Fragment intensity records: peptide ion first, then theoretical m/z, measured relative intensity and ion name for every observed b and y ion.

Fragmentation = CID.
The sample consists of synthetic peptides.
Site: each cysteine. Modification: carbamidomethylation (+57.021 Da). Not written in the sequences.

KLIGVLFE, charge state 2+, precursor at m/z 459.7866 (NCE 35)
* 511.360; 100.0 (b5)
* 408.213; 82.0 (y3)
* 771.513; 33.0 (b7)
* 295.129; 27.0 (y2)
* 624.444; 27.0 (b6)
* 355.270; 21.0 (b3)
* 564.303; 18.0 (y5)
* 148.060; 11.0 (y1)
* 677.387; 9.0 (y6)
* 386.260; 6.0 (b7^2)
* 242.186; 5.0 (b2)

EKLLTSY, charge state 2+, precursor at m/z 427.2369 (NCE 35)
* 370.161; 100.0 (y3)
* 269.113; 58.0 (y2)
* 182.081; 51.1 (y1)
* 596.329; 23.9 (y5)
* 371.229; 15.9 (b3)
* 483.245; 11.4 (y4)
* 484.313; 10.2 (b4)
* 672.393; 6.8 (b6)
* 585.361; 2.3 (b5)
* 336.700; 1.1 (b6^2)

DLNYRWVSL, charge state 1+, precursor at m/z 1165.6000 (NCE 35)
* 1050.573; 100.0 (y8)
* 662.326; 11.0 (b5)
* 937.489; 9.0 (y7)
* 1034.505; 7.0 (b8)
* 947.473; 5.0 (b7)
* 823.446; 4.0 (y6)
* 848.405; 4.0 (b6)
* 506.225; 1.0 (b4)
* 660.383; 1.0 (y5)

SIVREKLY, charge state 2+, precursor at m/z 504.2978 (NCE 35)
* 413.761; 100.0 (b7^2)
* 182.081; 63.6 (y1)
* 713.430; 31.8 (b6)
* 807.472; 18.2 (y6)
* 826.515; 15.9 (b7)
* 295.165; 13.6 (y2)
* 423.260; 11.4 (y3)
* 201.123; 6.8 (b2)
* 708.404; 6.8 (y5)
* 357.219; 4.5 (b6^2)
* 585.336; 4.5 (b5)
* 276.655; 2.3 (y4^2)
* 456.293; 2.3 (b4)

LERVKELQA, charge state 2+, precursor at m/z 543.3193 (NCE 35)
* 498.303; 100.0 (b4)
* 868.525; 51.0 (b7)
* 498.795; 43.0 (b8^2)
* 626.398; 28.0 (b5)
* 755.441; 26.0 (b6)
* 422.256; 23.0 (y7^2)
* 434.766; 17.0 (b7^2)
* 399.235; 15.0 (b3)
* 218.114; 11.0 (y2)
* 687.404; 9.0 (y6)
* 243.134; 8.0 (b2)
* 331.198; 6.0 (y3)
* 486.777; 5.0 (y8^2)
* 460.240; 4.0 (y4)
* 313.703; 3.0 (b5^2)
* 378.224; 3.0 (b6^2)
* 588.335; 3.0 (y5)
* 843.505; 2.0 (y7)
* 344.205; 1.0 (y6^2)

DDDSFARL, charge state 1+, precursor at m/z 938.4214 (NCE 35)
* 708.367; 100.0 (y6)
* 593.341; 97.0 (y5)
* 823.394; 66.0 (y7)
* 807.327; 15.0 (b7)
* 506.309; 2.0 (y4)
* 651.226; 2.0 (b6)
* 580.189; 1.0 (b5)

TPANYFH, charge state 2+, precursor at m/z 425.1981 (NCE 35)
* 374.674; 100.0 (y6^2)
* 651.289; 38.0 (y5)
* 580.251; 17.0 (y4)
* 199.108; 11.0 (b2)
* 156.077; 10.0 (y1)
* 270.145; 6.0 (b3)
* 466.208; 6.0 (y3)
* 303.145; 4.0 (y2)
* 384.188; 4.0 (b4)
* 694.320; 4.0 (b6)
* 748.341; 4.0 (y6)
* 326.148; 3.0 (y5^2)
* 547.251; 2.0 (b5)

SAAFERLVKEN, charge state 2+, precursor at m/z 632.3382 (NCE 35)
* 874.478; 100.0 (b8)
* 566.311; 99.0 (b10^2)
* 1002.573; 45.0 (b9)
* 517.785; 35.0 (y8^2)
* 553.304; 30.0 (y9^2)
* 390.198; 28.0 (y3)
* 775.410; 23.0 (b7)
* 588.822; 20.0 (y10^2)
* 602.351; 15.0 (y5)
* 758.452; 15.0 (y6)
* 388.208; 11.0 (b7^2)
* 501.790; 11.0 (b9^2)
* 662.326; 11.0 (b6)
* 887.495; 10.0 (y7)
* 489.267; 9.0 (y4)
* 506.225; 8.0 (b5)
* 262.103; 6.0 (y2)
* 1034.563; 6.0 (y8)
* 230.114; 4.0 (b3)
* 444.251; 4.0 (y7^2)
* 377.182; 3.0 (b4)
* 1105.600; 3.0 (y9)
* 379.730; 2.0 (y6^2)
* 1131.616; 2.0 (b10)
* 437.743; 1.0 (b8^2)

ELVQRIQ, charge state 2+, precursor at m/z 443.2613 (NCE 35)
* 416.262; 100.0 (y3)
* 544.320; 78.0 (y4)
* 322.198; 50.0 (y5^2)
* 147.076; 33.0 (y1)
* 643.389; 32.0 (y5)
* 260.160; 22.0 (y2)
* 243.134; 18.0 (b2)
* 739.446; 15.0 (b6)
* 342.202; 10.0 (b3)
* 313.685; 7.0 (b5^2)
* 272.664; 6.0 (y4^2)
* 626.362; 6.0 (b5)
* 370.227; 5.0 (b6^2)
* 378.740; 5.0 (y6^2)
* 470.261; 3.0 (b4)
* 756.473; 2.0 (y6)

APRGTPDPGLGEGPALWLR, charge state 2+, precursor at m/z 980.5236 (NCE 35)
* 1265.700; 100.0 (y12)
* 695.347; 87.0 (b7)
* 812.478; 8.0 (y7)
* 651.826; 5.0 (b14^2)
* 896.479; 5.0 (y17^2)
* 962.505; 5.0 (b10)
* 1148.569; 4.0 (b12)
* 998.542; 1.0 (y9)
* 1205.591; 1.0 (b13)

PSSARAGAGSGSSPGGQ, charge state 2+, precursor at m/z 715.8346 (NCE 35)
* 1073.497; 100.0 (b13)
* 358.172; 82.0 (y4)
* 698.358; 65.0 (b8)
* 642.800; 20.0 (b16^2)
* 445.204; 16.0 (y5)
* 986.465; 15.0 (b12)
* 667.308; 14.0 (y16^2)
* 623.792; 11.0 (y15^2)
* 570.299; 10.0 (b6)
* 614.289; 9.0 (b15^2)
* 755.379; 9.0 (b9)
* 899.433; 9.0 (b11)
* 627.321; 8.0 (b7)
* 676.290; 8.0 (y8)
* 842.411; 8.0 (b10)
* 1246.577; 8.0 (y15)
* 932.407; 7.0 (y12)
* 499.262; 6.0 (b5)
* 733.311; 6.0 (y9)
* 861.370; 6.0 (y11)
* 1088.508; 5.0 (y13)
* 1284.593; 5.0 (b16)
* 1333.609; 5.0 (y16)
* 537.252; 4.0 (b13^2)
* 585.779; 4.0 (b14^2)
* 589.258; 4.0 (y7)
* 1159.545; 4.0 (y14)
* 204.098; 3.0 (y2)
* 532.236; 3.0 (y6)
* 261.119; 2.0 (y3)
* 580.276; 2.0 (y14^2)
* 1227.571; 2.0 (b15)
* 493.736; 1.0 (b12^2)